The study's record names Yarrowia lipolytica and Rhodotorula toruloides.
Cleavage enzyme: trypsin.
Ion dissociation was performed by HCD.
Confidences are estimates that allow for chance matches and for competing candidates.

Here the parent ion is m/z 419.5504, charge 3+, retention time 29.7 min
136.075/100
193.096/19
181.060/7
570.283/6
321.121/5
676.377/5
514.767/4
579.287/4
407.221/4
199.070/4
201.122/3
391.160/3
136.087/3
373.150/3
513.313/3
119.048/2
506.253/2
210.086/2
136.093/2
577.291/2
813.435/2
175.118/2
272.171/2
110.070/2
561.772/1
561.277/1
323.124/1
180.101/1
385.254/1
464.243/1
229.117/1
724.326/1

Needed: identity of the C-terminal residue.
R (arginine).

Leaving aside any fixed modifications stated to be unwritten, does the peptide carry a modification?
No, none.

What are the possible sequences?
VETNHYQLPR - confident, 99%

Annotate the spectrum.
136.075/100 [imm Y]
193.096/19 [?]
181.060/7 [?]
570.283/6 [y9-H2O++]
321.121/5 [?]
676.377/5 [y5]
514.767/4 [y8++]
579.287/4 [y9++]
407.221/4 [y6++]
199.070/4 [?]
201.122/3 [a2]
391.160/3 [?]
136.087/3 [?]
373.150/3 [?]
513.313/3 [y4]
119.048/2 [?]
506.253/2 [y8-NH3++]
210.086/2 [?]
136.093/2 [?]
577.291/2 [?]
813.435/2 [y6]
175.118/2 [y1]
272.171/2 [y2]
110.070/2 [imm H]
561.772/1 [?]
561.277/1 [?]
323.124/1 [?]
180.101/1 [?]
385.254/1 [y3]
464.243/1 [y7++]
229.117/1 [b2]
724.326/1 [?]

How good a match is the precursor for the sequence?
Calculation gives m/z 419.5509, hence an error of -1.2 ppm.

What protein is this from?
BY PROTMAP: gi|472586077|gb|EMS23619.1| aspartate aminotransferase [Rhodosporidium toruloides NP11] (FGENESH: predicted gene_1.151, A0A0K3C775, Rhodotorula toruloides), residues 96 to 105 (shared; other genes: 3).